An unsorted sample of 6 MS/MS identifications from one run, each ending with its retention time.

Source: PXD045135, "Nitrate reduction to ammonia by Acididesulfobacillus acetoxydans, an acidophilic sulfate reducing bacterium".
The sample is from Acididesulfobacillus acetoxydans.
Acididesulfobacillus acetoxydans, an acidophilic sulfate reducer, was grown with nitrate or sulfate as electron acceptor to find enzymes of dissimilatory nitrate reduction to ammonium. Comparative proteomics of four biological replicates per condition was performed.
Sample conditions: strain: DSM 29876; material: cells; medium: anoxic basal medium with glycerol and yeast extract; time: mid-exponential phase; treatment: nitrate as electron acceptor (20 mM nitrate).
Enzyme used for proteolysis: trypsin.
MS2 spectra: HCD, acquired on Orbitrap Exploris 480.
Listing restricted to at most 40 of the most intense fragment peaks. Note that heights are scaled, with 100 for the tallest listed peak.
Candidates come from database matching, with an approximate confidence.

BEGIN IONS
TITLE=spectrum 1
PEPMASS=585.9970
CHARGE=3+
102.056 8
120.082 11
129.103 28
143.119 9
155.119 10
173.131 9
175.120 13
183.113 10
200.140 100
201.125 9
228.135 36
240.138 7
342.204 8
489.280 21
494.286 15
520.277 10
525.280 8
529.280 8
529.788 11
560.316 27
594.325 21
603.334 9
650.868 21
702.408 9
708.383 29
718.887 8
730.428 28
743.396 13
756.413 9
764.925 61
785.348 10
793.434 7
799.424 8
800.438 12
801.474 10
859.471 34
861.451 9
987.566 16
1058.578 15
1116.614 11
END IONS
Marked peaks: 175.12 = y1 +R, 489.28 = y5, 560.32 = y6 +A, 730.43 = y8 +GL, 859.47 = y9 +E, 987.57 = y10 +K, 494.29 = y10^2+, 1116.61 = y11 +E, 594.33 = y12^2+ +A, 650.87 = y13^2+ +I, 708.38 = y14^2+ +D, 764.93 = y15^2+ +L, 228.14 = b2 +NI, 756.41 = y15-17^2+, 200.14 = a2, 173.13 = internal SI-28, 183.11 = internal SI-18, 201.13 = internal SI, 342.20 = internal ILD, 102.06 = immonium E
Best match: NILDIAEKEGLAGGSIR (confidence 0.99)
Elution time: 31.4 minutes

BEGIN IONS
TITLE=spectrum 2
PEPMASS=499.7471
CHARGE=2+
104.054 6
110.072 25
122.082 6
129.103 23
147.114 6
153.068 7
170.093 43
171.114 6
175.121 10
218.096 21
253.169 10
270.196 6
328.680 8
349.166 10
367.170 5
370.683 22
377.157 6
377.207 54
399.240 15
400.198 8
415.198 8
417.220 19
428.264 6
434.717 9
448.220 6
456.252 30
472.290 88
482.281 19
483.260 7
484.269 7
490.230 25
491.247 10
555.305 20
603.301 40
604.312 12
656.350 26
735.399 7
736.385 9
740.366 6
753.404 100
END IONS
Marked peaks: 175.12 = y1 +R, 484.27 = y4 +AHT, 555.31 = y5 +A, 656.35 = y6 +T, 328.68 = y6^2+, 753.40 = y7 +P, 377.21 = y7^2+, 735.40 = y7-18, 736.39 = y7-17, 218.10 = a2, 104.05 = immonium M, 110.07 = immonium H
Best match: NMPTAAHTR (confidence 0.99)
Elution time: 5.3 minutes

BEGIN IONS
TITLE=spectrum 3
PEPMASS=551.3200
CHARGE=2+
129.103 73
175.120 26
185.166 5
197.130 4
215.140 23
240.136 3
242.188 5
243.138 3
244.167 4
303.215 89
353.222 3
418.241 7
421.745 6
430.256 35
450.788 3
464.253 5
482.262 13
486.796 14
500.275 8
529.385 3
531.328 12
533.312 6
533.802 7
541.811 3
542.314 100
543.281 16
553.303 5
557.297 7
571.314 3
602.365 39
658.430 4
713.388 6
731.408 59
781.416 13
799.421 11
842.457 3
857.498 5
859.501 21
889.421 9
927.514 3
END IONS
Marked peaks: 175.12 = y1 +R, 303.22 = y2 +K, 418.24 = y3 +D, 531.33 = y4 +I, 602.37 = y5 +A, 731.41 = y6 +E, 859.50 = y7 +K, 430.26 = y7^2+, 486.80 = y8^2+ +L, 243.14 = b2 +EL, 500.28 = b4 +KE, 571.31 = b5 +A, 799.42 = b7 +ID, 927.51 = b8 +K, 464.25 = b8^2+, 713.39 = y6-18, 421.75 = y7-17^2+, 353.22 = b3-18, 482.26 = b4-18, 553.30 = b5-18, 781.42 = b7-18, 215.14 = a2, 542.31 = prec-18^2+, 242.19 = internal LK
Best match: ELKEAIDKR (confidence 0.99)
Elution time: 6.0 minutes

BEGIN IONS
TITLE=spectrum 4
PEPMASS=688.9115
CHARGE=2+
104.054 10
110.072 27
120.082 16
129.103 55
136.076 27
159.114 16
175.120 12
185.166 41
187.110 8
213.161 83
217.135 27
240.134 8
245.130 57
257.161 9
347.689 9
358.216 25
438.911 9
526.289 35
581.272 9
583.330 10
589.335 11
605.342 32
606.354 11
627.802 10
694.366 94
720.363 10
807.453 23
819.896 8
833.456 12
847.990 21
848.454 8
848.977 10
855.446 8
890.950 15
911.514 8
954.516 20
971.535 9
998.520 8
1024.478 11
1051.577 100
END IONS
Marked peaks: 175.12 = y1 +R, 694.37 = y6, 347.69 = y6^2+, 807.45 = y7 +L, 954.52 = y8 +F, 1051.58 = y9 +P, 526.29 = y9^2+, 213.16 = b2 +LV, 185.17 = a2, 217.14 = internal PF-28, 245.13 = internal PF, 358.22 = internal IPF, 120.08 = immonium F
Best match: LVIPFLPNNPPR (confidence 0.99)
Elution time: 35.3 minutes

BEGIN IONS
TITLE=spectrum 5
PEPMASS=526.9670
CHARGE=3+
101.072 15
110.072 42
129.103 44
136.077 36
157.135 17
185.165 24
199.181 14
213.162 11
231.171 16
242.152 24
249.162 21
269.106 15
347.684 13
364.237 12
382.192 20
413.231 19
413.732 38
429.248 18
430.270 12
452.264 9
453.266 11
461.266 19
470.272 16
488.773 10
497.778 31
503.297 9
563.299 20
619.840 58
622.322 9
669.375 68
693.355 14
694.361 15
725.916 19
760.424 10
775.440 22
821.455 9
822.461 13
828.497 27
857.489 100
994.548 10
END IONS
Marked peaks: 503.30 = y4, 857.49 = y7 +PKE, 429.25 = y7^2+, 994.55 = y8 +H, 497.78 = y8^2+, 563.30 = y9^2+ +M, 619.84 = y10^2+ +L, 669.38 = y11^2+ +V, 725.92 = y12^2+ +I, 242.15 = b3 +GAI, 488.77 = y8-18^2+, 101.07 = a2, 185.17 = internal IV-28, 213.16 = internal IV, 269.11 = internal MH, 382.19 = internal LMH, 110.07 = immonium H
Best match: GAIVLMHPKENTLR (confidence 0.99)
Elution time: 14.3 minutes

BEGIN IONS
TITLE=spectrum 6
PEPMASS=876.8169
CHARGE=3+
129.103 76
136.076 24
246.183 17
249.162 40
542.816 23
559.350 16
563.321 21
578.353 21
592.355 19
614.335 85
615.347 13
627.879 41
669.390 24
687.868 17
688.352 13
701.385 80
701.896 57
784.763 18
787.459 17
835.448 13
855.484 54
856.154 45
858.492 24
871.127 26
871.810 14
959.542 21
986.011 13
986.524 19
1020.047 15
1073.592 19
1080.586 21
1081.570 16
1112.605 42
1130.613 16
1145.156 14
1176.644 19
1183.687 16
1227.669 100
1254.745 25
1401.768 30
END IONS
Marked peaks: 246.18 = y2 +VK, 559.35 = y5 +AEI, 787.46 = y7 +EV, 858.49 = y8 +A, 959.54 = y9 +T, 1073.59 = y10 +N, 1130.61 = y11 +G, 1227.67 = y12 +P, 614.34 = y12^2+, 1020.05 = y20^2+, 1112.61 = y22^2+ +GQ, 1176.64 = y23^2+ +K, 784.76 = y23^3+, 542.82 = b10^2+, 1183.69 = b11 +V, 592.36 = b11^2+, 1254.75 = b12 +A, 627.88 = b12^2+, 1401.77 = b13 +M(ox), 701.39 = b13^2+, 835.45 = b16^2+ +PGN, 986.01 = b19^2+ +TAE, 129.10 = y1-18, 249.16 = a2, 855.48 = prec-64^3+, 871.13 = prec-17^3+, 136.08 = immonium Y
Best match: YLKGQGRPLAVAM(ox)PGNTAEVAEIVK (confidence 0.99)
Elution time: 22.1 minutes